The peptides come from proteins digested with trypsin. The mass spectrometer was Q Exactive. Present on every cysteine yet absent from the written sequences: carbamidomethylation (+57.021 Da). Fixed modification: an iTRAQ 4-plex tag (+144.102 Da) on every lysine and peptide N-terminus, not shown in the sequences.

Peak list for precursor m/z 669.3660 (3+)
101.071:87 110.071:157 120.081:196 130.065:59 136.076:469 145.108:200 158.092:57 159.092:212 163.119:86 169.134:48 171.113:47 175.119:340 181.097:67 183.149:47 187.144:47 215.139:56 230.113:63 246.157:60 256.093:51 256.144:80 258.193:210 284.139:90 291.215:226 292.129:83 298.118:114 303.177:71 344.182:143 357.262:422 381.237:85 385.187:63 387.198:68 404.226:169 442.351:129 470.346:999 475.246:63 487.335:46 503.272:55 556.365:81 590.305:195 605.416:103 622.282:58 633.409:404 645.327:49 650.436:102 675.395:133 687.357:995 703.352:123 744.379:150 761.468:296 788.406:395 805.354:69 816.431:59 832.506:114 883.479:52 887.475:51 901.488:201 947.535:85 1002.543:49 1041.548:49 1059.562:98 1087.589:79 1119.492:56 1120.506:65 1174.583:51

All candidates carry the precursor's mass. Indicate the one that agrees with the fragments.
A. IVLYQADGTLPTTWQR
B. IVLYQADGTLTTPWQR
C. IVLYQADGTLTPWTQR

C = IVLYQADGTLTPWTQR. b and y ions with a match: 16 for A, 16 for B and 18 for C.

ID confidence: 0.99
Fragment assignments:
175.12 → y1
303.18 → y2
404.23 → y3
590.31 → y4
687.36 → y5
344.18 → y5^2
788.41 → y6
901.49 → y7
1002.54 → y8
1059.56 → y9
1174.58 → y10
258.19 → b1
357.26 → b2
470.35 → b3
633.41 → b4
761.47 → b5
832.51 → b6
947.54 → b7
158.09 → y1-NH3
387.20 → y3-NH3
883.48 → y7-H2O
1041.55 → y9-H2O
1087.59 → b9-H2O
442.35 → a3
605.42 → a4
187.14 → TL-CO internal
215.14 → TL internal
230.11 → TQ internal
256.14 → PW-CO internal
284.14 → PW internal
292.13 → YQ internal
385.19 → TPW internal
101.07 → imm Q
136.08 → imm Y
159.09 → imm W
145.11 → cleaved tag